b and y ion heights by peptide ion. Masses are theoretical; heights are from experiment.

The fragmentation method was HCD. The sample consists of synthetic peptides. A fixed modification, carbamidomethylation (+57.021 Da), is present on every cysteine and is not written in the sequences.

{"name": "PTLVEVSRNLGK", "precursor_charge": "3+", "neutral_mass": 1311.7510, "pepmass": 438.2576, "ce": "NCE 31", "productMz": [147.11,199.11,204.13,294.18,312.19,317.22,337.70,387.24,411.26,431.26,441.76,451.76,498.78,501.29,540.30,555.32,557.83,587.36,608.36,674.39,773.46,902.51,996.55,1001.57], "ab": [22.0,39.0,27.0,16.0,12.0,4.0,2.0,16.0,7.0,3.0,3.0,34.0,12.0,82.0,6.0,1.0,83.0,6.0,100.0,30.0,28.0,53.0,2.0,28.0], "ann": ["y1","b2","y2","y5^2","b3","y3","y6^2","y7^2","b4","y4","b8^2","y8^2","b9^2","y9^2","b5","b10^2","y10^2","y5","y11^2","y6","y7","y8","b9","y9"]}

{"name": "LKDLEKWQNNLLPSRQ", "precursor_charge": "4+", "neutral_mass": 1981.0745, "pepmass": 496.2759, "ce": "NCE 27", "productMz": [147.08,242.19,244.13,357.21,390.21,423.89,487.26,578.31,599.34,600.35,628.33,635.33,691.88,692.38], "ab": [5.0,2.0,16.0,1.0,4.0,4.0,100.0,4.0,4.0,4.0,3.0,25.0,17.0,22.0], "ann": ["y1","b2","y4^2","b3","y3","b10^3","y4","b9^2","b5","y5","y10^2","b10^2","b11^2","y11^2"]}

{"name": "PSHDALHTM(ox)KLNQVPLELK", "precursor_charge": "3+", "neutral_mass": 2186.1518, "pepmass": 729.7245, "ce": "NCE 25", "productMz": [147.11,260.20,437.18,508.22,567.77,599.38,621.30,624.31,698.44,745.36,758.36,783.94,794.90,840.48,876.00,933.51,940.55,964.49,1045.56,1053.63], "ab": [28.6,85.7,28.6,14.3,28.6,100.0,14.3,42.9,14.3,28.6,28.6,14.3,57.1,14.3,28.6,42.9,57.1,42.9,28.6,28.6], "ann": ["y1","y2","b4","b5","b10^2","y5","b6","b11^2","y6","b13^2","b7","y13^2","b14^2","y14^2","y15^2","y16^2","y8","b17^2","y18^2","y9"]}

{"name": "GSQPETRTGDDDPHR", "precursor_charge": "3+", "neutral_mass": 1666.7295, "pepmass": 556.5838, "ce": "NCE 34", "productMz": [145.06,175.12,205.12,312.18,320.15,409.23,524.26,534.74,585.27,639.28,649.79,698.32,754.31,762.35,912.38], "ab": [5.0,12.0,8.0,2.0,2.0,79.0,6.0,2.0,17.0,7.0,5.0,100.0,6.0,3.0,3.0], "ann": ["b2","y1","y3^2","y2","y5^2","y3","y4","y9^2","y10^2","y5","y11^2","y12^2","y6","y13^2","y8"]}

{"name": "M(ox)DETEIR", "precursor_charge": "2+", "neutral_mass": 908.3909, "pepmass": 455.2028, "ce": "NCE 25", "productMz": [175.12,263.07,288.20,392.11,417.25,493.16,518.29,622.20,647.34,762.36], "ab": [24.0,49.0,32.0,29.0,37.0,6.0,100.0,4.0,74.0,55.0], "ann": ["y1","b2","y2","b3","y3","b4","y4","b5","y5","y6"]}

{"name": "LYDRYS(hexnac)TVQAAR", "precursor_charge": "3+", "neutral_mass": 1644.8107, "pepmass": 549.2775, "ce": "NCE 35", "productMz": [175.12,246.16,277.15,317.19,392.18,445.25,544.32,548.28,627.83,645.37,665.32,685.34,711.35,736.36,766.87,1098.54], "ab": [100.0,12.0,23.0,26.0,7.0,49.0,24.0,26.0,8.0,27.0,47.0,21.0,5.0,2.0,11.0,8.0], "ann": ["y1","y2","b2","y3","b3","y4","y5","b4","y9^2","y6","b9^2","y10^2","b5","b11^2","y11^2","y8"]}

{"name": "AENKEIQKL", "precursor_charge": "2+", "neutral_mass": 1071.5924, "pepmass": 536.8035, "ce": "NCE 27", "productMz": [132.10,201.09,260.20,315.13,343.18,379.74,388.26,407.21,436.76,443.22,471.26,501.28,501.34,572.27,630.38,685.35,758.48,813.41,872.52,941.51,1001.56], "ab": [8.0,61.0,87.0,15.0,1.0,3.0,17.0,4.0,100.0,13.0,22.0,19.0,13.0,35.0,34.0,56.0,21.0,88.0,50.0,8.0,1.0], "ann": ["y1","b2","y2","b3","b6^2","y6^2","y3","b7^2","y7^2","b4","b8^2","y8^2","y4","b5","y5","b6","y6","b7","y7","b8","y8"]}

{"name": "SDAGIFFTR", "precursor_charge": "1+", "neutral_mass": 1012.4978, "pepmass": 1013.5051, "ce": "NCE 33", "productMz": [175.12,203.07,274.10,276.17,331.12,423.24,444.21,570.30,591.28,683.39,740.41,811.45], "ab": [15.0,1.0,2.0,3.0,19.0,3.0,10.0,4.0,5.0,2.0,2.0,100.0], "ann": ["y1","b2","b3","y2","b4","y3","b5","y4","b6","y5","y6","y7"]}

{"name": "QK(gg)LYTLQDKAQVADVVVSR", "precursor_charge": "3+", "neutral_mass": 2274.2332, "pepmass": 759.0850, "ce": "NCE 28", "productMz": [175.12,262.15,371.20,460.29,484.29,559.36,586.34,643.86,652.35,674.38,707.89,745.42,764.43,814.95,844.49,896.48,953.03,972.55,1043.58,1286.71], "ab": [9.0,8.0,13.0,17.0,24.0,28.0,19.0,29.0,14.0,31.0,32.0,82.0,33.0,48.0,62.0,98.0,100.0,42.0,48.0,11.0], "ann": ["y1","y2","b2","y4","b3","y5","y11^2","y12^2","b10^2","y6","y13^2","y7","y14^2","y15^2","y8","y16^2","y17^2","y9","y10","y12"]}

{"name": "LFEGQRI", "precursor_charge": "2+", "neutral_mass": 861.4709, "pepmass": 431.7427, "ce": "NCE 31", "productMz": [132.10,261.16,288.20,416.26,473.28,602.33,731.38,749.39], "ab": [8.0,10.0,2.0,3.0,49.0,100.0,2.0,48.0], "ann": ["y1","b2","y2","y3","y4","y5","b6","y6"]}

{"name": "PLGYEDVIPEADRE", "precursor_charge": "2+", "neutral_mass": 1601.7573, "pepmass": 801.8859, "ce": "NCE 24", "productMz": [211.14,268.17,304.16,431.23,490.23,560.27,675.30,716.32,728.36,753.36,774.37,829.41,887.45,928.47,1043.50,1172.54,1335.61,1392.63], "ab": [17.5,12.5,7.5,10.0,2.5,12.5,15.0,100.0,5.0,5.0,22.5,25.0,40.0,10.0,15.0,22.5,5.0,30.0], "ann": ["b2","b3","y2","b4","y4","b5","b6","y6","b13^2","y13^2","b7","y7","b8","y8","y9","y10","y11","y12"]}